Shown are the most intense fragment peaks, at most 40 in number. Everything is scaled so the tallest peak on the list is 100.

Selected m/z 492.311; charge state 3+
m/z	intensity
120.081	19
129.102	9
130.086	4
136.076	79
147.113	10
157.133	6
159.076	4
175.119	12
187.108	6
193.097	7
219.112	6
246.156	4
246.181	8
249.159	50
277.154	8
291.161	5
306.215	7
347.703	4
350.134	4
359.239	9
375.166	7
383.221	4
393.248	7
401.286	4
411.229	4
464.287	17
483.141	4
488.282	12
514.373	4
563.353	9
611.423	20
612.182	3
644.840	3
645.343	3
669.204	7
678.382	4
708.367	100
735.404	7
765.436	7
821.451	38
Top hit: RHTK[Carboxymethyl]LAVPIILR
Estimated confidence: 35%
Observed mass: 1473.911 Da
Ions assigned: 175.119 -> y1, 291.161 -> b4 2+, 306.215 -> y5 2+, 347.703 -> b5 2+, 383.221 -> b6 2+, 401.286 -> y3, 514.373 -> y4, 611.423 -> y5, 765.436 -> b6

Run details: Protease for the digest: trypsin. Spectra were acquired on Q Exactive HF-X.